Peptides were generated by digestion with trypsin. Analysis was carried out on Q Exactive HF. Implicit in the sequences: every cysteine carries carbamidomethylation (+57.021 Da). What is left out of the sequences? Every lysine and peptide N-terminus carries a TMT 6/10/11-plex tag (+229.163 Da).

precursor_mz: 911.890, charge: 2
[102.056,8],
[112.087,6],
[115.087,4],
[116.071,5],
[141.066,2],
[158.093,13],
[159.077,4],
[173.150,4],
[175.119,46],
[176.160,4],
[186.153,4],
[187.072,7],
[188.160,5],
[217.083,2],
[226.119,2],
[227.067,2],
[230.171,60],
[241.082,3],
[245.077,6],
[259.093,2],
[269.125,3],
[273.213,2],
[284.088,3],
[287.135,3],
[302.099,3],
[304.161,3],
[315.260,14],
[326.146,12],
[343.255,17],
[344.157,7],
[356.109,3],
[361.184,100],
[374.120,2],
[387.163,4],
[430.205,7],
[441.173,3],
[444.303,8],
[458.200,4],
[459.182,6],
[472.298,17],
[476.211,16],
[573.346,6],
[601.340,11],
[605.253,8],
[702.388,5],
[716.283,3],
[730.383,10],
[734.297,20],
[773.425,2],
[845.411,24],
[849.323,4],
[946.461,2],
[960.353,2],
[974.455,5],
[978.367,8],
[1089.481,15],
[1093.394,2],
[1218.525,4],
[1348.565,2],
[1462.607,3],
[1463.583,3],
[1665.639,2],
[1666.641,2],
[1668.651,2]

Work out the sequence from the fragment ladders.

A neutral mass of 1821.765 Da follows from the precursor at m/z 911.890 with charge 2+.

y series, C-terminal residue first, counted from water plus a proton (19.018):
y1 175.119: +156.101 = R
y2 304.161: +129.042 = E
y3 361.184: +57.023 = G
y4 476.211: +115.027 = D
y5 605.253: +129.042 = E
y6 734.297: +129.044 = E
y7 849.323: +115.026 = D
y8 978.367: +129.044 = E
y9 1093.394: +115.027 = D
What remains between the final y ion and the whole peptide (MH+)? 729.38 = an unassigned stretch

The b series goes from the N-terminus, and its starting value is a proton (1.007):
b1 343.255: +342.248 = L/I with the terminal +229.16
b2 472.298: +129.043 = E
b3 601.340: +129.042 = E
b4 730.383: +129.043 = E
b5 845.411: +115.028 = D
b6 974.455: +129.044 = E
b7 1089.481: +115.026 = D
b8 1218.525: +129.044 = E

The peptide LEEEDEDEEDGER is the match, with a theoretical mass of 1821.759 Da. The ladders do not distinguish L from I.

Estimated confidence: very strong, 99%
Ion assignments: y1 at 175.119 | y2 at 304.161 | y3 at 361.184 | y4 at 476.211 | y5 at 605.253 | y6 at 734.297 | y7 at 849.323 | y8 at 978.367 | y9 at 1093.394 | b1 at 343.255 | b2 at 472.298 | b3 at 601.340 | b4 at 730.383 | b5 at 845.411 | b6 at 974.455 | b7 at 1089.481 | b8 at 1218.525 | y1-NH3 at 158.093 | y2-NH3 at 287.135 | y3-NH3 at 344.157 | y4-H2O at 458.200 | y4-NH3 at 459.182 | y6-H2O at 716.283 | y8-H2O at 960.353 | a1 at 315.260 | a2 at 444.303 | a3 at 573.346 | a4 at 702.388 | a6 at 946.461 | internal-GE-CO at 159.077 | internal-GE at 187.072 | internal-ED-CO at 217.083 | internal-ED-H2O at 227.067 | internal-EE-H2O at 241.082 | internal-ED at 245.077 | internal-EE at 259.093 | internal-EDG-H2O at 284.088 | internal-EDG at 302.099 | internal-EED-H2O at 356.109 | internal-EED at 374.120 | Imm-E at 102.056 | Imm-R-NH3 at 112.087 | tag ion at 230.171